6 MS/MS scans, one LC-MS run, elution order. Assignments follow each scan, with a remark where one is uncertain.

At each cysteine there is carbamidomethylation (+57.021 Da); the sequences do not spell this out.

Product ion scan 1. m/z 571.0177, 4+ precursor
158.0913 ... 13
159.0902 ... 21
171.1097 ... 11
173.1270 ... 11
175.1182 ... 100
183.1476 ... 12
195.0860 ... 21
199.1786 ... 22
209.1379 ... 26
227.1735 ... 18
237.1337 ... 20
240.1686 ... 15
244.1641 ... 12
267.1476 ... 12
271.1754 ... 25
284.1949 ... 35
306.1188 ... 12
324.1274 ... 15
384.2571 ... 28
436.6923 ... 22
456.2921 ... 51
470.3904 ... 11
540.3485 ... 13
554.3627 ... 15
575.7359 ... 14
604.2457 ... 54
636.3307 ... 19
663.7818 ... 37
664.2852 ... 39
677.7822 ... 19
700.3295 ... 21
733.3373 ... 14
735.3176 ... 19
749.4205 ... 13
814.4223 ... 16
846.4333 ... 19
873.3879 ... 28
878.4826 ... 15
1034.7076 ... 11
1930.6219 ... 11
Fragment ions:
y5 700.3295
b2 +HG 195.0860
b3 +E 324.1274
b6 +PWQ 735.3176
b7^2+ +H 436.6923
b9^2+ +YD 575.7359
b10^2+ +G 604.2457
b11^2+ +F 677.7822
y5-CH4SO 636.3307
y6-CH4SO 749.4205
b3-H2O 306.1188
imm. W 159.0902
Interpretation: HGEPWQHYDGFILDM(+15.99)YKK picked at isotope +1 (probable)
Formula: C106H146N26O29S
Explained intensity: 28%
Bond coverage: 8 of 17
Neutral mass: 2280.042 Da (M+1 peak)

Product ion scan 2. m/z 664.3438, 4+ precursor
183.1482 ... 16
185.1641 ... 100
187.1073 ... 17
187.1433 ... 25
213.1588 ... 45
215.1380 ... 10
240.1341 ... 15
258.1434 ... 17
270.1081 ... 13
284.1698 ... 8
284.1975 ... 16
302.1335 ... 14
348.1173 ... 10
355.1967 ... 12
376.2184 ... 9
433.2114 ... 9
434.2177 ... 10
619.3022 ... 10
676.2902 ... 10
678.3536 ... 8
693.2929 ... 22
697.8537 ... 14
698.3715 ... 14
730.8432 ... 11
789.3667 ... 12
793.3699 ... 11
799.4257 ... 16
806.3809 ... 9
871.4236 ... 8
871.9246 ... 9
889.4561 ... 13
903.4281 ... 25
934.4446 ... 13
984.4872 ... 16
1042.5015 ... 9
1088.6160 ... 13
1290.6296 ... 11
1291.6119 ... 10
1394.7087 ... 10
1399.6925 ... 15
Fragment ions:
y2 +HK 284.1698
y6 698.3715
y7 +T 799.4257
b13^2+ 730.8432
b16^2+ +PAL 871.4236
b16^2+ 13C 871.9246
Interpretation: ADSPHSIKYEFANPALLTEALTHK picked at isotope +1 (uncertain)
Neutral mass: 2653.346 Da (M+1 peak)

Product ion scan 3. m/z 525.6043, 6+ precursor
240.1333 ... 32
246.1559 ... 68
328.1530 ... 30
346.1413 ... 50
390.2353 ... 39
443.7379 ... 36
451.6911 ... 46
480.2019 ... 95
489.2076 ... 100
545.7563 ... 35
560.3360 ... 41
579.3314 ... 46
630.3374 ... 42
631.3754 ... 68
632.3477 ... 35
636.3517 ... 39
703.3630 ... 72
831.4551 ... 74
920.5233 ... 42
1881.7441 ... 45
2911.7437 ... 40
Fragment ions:
y2 +AR 246.1559
y6 632.3477
y7 +A 703.3630
b6^2+ 346.1413
b10^2+ 489.2076
b11^2+ +L 545.7563
b9-H2O^2+ 451.6911
b10-H2O^2+ 480.2019
Interpretation: HESAEHAGTGLGLSIVHQIIQEHAGTVEAR picked at isotope +1 (uncertain)
Neutral mass: 3147.582 Da (M+1 peak)

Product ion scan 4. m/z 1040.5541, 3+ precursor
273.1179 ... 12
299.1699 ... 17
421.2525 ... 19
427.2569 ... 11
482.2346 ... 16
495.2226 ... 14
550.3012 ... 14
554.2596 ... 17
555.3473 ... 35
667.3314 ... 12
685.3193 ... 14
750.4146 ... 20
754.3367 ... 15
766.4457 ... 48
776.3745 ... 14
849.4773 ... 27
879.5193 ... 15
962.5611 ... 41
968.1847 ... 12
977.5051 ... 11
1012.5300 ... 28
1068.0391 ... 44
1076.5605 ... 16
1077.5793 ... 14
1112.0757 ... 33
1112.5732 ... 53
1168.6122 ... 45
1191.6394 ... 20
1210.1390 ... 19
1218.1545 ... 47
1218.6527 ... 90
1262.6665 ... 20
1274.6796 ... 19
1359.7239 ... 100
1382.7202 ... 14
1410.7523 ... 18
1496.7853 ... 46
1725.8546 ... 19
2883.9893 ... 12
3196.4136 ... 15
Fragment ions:
y3 +FVR 421.2525
y4 +E 550.3012
y6 +TV 750.4146
y7 +V 849.4773
y8 +I 962.5611
y9 +D 1077.5793
y10 +N 1191.6394
y11 +A 1262.6665
y12 +P 1359.7239
y13 +H 1496.7853
y15 +ND 1725.8546
y18^2+ +GLK 1012.5300
y19^2+ +Q 1076.5605
y20^2+ +A 1112.0757
y21^2+ +L 1168.6122
y22^2+ +V 1218.1545
y23^2+ +I 1274.6796
y26^2+ +GNT 1410.7523
b3 +AIN 299.1699
y19-NH3^2+ 1068.0391
b6-NH3 554.2596
b7-NH3 667.3314
internal GNT 273.1179
y20^2+ 13C 1112.5732
y22^2+ 13C 1218.6527
Interpretation: AINGNTIVLAQGLKNDHPANDIVTVEFVR picked at isotope +1 (uncertain); or AIN(+0.98)GNTIVLAQGLKNDHPANDIVTVEFVR (outside chance); or AINGN(+0.98)TIVLAQGLKNDHPANDIVTVEFVR (outside chance)
Neutral mass: 3118.640 Da (M+1 peak)

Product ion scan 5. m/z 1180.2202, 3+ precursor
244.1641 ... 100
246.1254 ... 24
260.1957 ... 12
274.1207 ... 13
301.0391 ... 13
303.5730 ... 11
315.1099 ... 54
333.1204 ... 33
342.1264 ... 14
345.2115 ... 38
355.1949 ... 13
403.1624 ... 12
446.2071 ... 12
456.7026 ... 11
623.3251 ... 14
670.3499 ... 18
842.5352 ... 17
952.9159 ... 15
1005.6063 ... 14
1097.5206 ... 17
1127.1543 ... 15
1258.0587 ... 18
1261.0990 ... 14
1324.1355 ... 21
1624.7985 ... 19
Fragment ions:
y2 +PK 244.1641
y3 +T 345.2115
y8 842.5352
y9 +Y 1005.6063
y23^2+ 1324.1355
b3 +ATC 333.1204
b4 +L 446.2071
b3-H2O 315.1099
internal CL-CO 246.1254
internal CL 274.1207
internal CLE 403.1624
Interpretation: ATCLEGATSPFLHDDLAN(+0.98)GTCYHYVVTVVTPK picked at isotope +1 (uncertain)
Neutral mass: 3537.639 Da (M+1 peak)

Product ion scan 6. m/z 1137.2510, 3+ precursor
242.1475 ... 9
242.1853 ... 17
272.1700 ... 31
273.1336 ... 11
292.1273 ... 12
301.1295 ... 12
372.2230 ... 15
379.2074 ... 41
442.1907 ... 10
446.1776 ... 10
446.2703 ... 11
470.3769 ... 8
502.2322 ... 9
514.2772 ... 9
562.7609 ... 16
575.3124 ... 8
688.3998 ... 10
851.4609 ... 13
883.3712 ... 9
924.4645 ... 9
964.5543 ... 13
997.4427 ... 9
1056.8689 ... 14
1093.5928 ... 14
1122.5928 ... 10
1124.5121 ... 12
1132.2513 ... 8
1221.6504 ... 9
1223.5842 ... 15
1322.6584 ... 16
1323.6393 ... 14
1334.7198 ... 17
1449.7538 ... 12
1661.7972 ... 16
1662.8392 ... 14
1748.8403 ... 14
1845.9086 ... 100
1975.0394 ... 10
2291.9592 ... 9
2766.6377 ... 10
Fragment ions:
y4 446.2703
y5 +E 575.3124
y6 +L 688.3998
y7 +Y 851.4609
y8 +L 964.5543
y9 +E 1093.5928
y10 +Q 1221.6504
y11 +I 1334.7198
y12 +D 1449.7538
y15 +SPD 1748.8403
y16 +P 1845.9086
b2 +LQ 242.1475
b3 +H 379.2074
b8 1124.5121
b8^2+ 562.7609
b9 +V 1223.5842
b10 +V 1322.6584
internal LK 242.1853
internal HY-CO 273.1336
internal YQ 292.1273
internal HY 301.1295
Interpretation: LQHYYQYQVVLKPSPDDIQELYLESLAR picked at isotope +1 (secure)
Formula: C157H238N38O47
Explained intensity: 63%
Bond coverage: 16 of 27
Neutral mass: 3408.731 Da (M+1 peak)

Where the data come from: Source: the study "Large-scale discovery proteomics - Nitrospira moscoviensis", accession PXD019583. The sample was taken from Nitrospira moscoviensis. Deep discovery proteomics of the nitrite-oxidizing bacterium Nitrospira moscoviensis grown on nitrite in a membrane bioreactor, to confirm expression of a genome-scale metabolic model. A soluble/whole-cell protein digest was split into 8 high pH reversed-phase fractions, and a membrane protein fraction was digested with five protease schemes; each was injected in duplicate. Sample details: run type: fraction series; strain: M-1; genome: NZ_CP011801.1; material: cells; medium: NOB mineral salts medium with nitrite; setting: membrane bioreactor, steady state; extract: soluble protein fraction, high pH reversed-phase fractionated; fraction: high pH fraction 6. Protein cleavage by trypsin. MS/MS acquired on Q Exactive.